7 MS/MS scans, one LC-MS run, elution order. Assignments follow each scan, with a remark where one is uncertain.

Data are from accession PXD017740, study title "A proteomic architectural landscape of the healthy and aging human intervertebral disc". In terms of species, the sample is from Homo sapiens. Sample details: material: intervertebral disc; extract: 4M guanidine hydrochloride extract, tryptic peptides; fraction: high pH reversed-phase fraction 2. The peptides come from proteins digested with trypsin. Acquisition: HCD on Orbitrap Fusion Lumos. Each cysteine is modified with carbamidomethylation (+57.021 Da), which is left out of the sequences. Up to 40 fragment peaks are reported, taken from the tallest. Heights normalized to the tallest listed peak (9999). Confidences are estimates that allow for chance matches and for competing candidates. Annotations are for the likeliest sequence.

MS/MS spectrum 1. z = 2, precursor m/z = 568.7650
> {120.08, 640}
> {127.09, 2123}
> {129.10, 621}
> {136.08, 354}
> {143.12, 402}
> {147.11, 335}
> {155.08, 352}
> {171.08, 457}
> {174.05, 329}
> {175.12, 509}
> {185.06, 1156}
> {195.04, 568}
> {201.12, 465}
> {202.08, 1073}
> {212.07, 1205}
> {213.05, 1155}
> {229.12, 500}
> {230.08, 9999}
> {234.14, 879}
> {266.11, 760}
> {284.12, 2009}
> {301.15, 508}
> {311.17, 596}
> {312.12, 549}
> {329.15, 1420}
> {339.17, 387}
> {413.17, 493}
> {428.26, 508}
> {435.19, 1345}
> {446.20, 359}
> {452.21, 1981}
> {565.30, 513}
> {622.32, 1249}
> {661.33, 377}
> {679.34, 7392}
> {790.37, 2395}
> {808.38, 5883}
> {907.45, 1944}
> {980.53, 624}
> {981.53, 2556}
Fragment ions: 129.10 y1-H2O | 147.11 y1 | 201.12 internal VE-CO | 202.08 a2 | 212.07 b2-H2O | 213.05 b2-NH3 | 229.12 internal VE | 230.08 b2 | 234.14 y2 | 301.15 a3 | 312.12 b3-NH3 | 329.15 b3 | 435.19 y3-NH3 | 446.20 internal GGIW[+31.9898] | 452.21 y3 | 565.30 y4 | 622.32 y5 | 661.33 y6-H2O | 679.34 y6 | 790.37 y7-H2O | 808.38 y7 | 907.45 y8
Likeliest peptide: DNVEGGIW[+31.9898]SK, fairly high, 90%

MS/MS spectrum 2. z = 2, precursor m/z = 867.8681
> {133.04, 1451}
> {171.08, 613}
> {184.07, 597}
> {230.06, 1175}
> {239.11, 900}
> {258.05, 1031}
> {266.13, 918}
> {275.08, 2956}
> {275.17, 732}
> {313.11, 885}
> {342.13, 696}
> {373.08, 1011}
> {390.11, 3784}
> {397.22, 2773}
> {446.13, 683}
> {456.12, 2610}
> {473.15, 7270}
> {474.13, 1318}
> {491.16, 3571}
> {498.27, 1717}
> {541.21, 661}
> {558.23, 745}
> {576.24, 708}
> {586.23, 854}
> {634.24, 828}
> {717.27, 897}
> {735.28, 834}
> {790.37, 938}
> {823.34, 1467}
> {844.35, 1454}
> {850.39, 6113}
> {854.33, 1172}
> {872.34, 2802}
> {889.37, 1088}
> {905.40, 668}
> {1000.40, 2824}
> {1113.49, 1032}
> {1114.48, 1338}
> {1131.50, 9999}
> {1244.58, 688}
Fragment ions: 133.04 a1 | 239.11 internal TH | 258.05 b2-NH3 | 266.13 internal HQ | 275.08 b2 | 342.13 internal PED | 373.08 b3-NH3 | 390.11 b3 | 397.22 y3 | 473.15 b4-H2O | 474.13 b4-NH3 | 491.16 b4 | 498.27 y4 | 586.23 b5-H2O | 634.24 internal PEDYE | 735.28 internal PEDYET | 790.37 y6 | 905.40 y7 | 1113.49 y9-H2O | 1114.48 y9-NH3 | 1131.50 y9 | 1244.58 y10
Likeliest peptide: CNDTIPEDYETHQL, high, 99%

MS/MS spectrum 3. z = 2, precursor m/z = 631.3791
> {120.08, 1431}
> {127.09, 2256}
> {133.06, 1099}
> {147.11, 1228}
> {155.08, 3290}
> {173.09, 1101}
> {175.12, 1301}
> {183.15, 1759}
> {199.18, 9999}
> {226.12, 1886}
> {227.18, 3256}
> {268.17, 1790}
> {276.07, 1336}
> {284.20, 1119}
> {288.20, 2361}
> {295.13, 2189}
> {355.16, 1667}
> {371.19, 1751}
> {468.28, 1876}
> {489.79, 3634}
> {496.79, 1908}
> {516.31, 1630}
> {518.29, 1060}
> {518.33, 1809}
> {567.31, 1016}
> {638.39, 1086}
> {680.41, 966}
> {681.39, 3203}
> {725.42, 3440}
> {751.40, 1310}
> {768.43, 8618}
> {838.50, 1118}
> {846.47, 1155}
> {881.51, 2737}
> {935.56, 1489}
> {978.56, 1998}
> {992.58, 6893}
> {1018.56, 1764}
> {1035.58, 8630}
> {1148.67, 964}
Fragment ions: 127.09 internal GP-CO | 147.11 y1 | 155.08 internal GP | 199.18 a2 | 227.18 b2 | 268.17 internal LGP | 284.20 b3 | 489.79 y8++ | 518.29 y9++ | 518.33 y4 | 681.39 y5 | 751.40 y6-NH3 | 768.43 y6 | 881.51 y7 | 978.56 y8 | 1018.56 y9-NH3 | 1035.58 y9 | 1148.67 y10
Likeliest peptide: ILGPLSYSK[+43.0058]IK, medium, 75%; else ILGPLSYSKIK[+43.0058], very low, 15%
Positional isomers that this scan does not fully resolve.

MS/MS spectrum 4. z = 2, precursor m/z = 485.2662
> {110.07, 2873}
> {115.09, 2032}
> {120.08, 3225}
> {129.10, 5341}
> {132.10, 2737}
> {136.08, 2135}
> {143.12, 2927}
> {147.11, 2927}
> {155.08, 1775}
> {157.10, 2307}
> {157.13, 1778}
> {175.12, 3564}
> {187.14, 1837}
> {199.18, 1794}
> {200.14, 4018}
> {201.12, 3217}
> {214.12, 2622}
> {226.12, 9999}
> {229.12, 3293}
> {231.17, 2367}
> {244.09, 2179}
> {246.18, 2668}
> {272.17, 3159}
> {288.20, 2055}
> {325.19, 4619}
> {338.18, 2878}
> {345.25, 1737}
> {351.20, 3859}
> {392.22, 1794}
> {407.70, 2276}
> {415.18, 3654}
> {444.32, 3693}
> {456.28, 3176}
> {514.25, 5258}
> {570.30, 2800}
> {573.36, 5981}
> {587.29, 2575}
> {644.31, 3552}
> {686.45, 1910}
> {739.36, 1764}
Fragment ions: 132.10 y1 | 201.12 a2 | 229.12 b2 | 231.17 y2 | 325.19 internal VPQ | 415.18 b4 | 456.28 y4 | 514.25 b5 | 739.36 b7
Likeliest peptide: VEEGVPQVL, high, 98%

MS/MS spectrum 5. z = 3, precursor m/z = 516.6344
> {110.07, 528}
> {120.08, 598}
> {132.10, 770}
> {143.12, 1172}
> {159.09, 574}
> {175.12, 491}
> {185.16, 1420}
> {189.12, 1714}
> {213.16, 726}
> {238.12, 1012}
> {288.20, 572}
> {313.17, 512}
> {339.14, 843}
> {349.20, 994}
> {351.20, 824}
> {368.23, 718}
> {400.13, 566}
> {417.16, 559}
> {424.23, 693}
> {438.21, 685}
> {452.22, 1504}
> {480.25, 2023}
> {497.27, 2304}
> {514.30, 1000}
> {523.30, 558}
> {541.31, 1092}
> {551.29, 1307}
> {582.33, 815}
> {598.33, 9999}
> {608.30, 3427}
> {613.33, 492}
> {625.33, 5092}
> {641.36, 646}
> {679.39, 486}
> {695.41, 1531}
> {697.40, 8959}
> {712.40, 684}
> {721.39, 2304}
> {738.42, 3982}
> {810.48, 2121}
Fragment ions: 110.07 imm. H | 185.16 internal LV-CO | 213.16 internal LV | 313.17 b6++ | 349.20 y6++ | 452.22 internal HSLN | 598.33 y5 | 608.30 b6-NH3 | 625.33 b6 | 679.39 y6-H2O | 695.41 y13-NH3++ | 697.40 y6 | 721.39 b7-NH3 | 738.42 b7 | 810.48 y7
Likeliest peptide: [+26.0157]-DIGAKNILVHSLNK, very low, 35%

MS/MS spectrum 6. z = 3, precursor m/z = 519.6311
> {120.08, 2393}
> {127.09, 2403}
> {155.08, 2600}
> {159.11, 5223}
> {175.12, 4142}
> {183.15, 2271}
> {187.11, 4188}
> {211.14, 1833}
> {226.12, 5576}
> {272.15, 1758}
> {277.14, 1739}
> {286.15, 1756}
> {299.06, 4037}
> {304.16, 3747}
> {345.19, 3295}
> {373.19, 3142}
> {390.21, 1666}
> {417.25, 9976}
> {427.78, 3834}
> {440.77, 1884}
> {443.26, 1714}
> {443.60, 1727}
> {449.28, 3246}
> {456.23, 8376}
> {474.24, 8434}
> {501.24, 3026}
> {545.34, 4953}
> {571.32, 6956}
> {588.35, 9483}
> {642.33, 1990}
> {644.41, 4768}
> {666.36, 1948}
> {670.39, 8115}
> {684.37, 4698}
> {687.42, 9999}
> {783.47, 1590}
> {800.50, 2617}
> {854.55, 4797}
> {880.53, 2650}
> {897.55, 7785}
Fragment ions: 120.08 imm. F | 127.09 internal PG-CO | 155.08 internal PG | 159.11 a2 | 175.12 y1 | 183.15 internal PL-CO | 187.11 b2 | 211.14 internal PL | 226.12 internal PGA | 286.15 y2-H2O | 304.16 y2 | 373.19 internal PGAF | 417.25 y3 | 440.77 y7-NH3++ | 449.28 y7++ | 474.24 internal PGAFT | 571.32 y4-NH3 | 588.35 y4 | 642.33 b7-H2O | 670.39 y5-NH3 | 687.42 y5 | 783.47 y6-NH3 | 800.50 y6 | 880.53 y7-NH3 | 897.55 y7
Likeliest peptide: VSPGAFTPLVK[+43.0058]LER, fairly high, 90%

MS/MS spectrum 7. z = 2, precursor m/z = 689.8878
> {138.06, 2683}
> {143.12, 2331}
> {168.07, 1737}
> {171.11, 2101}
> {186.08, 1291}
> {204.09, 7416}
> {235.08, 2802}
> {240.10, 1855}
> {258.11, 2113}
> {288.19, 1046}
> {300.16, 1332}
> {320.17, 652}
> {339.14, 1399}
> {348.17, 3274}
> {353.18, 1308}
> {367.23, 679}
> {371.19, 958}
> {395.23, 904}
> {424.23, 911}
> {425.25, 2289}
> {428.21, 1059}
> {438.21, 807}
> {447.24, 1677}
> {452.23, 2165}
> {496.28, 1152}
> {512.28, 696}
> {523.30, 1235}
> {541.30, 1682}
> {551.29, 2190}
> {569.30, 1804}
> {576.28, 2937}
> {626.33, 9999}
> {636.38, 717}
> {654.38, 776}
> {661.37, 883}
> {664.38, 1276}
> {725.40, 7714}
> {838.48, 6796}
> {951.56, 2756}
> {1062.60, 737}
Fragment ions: no assignments
Likeliest peptide: unidentified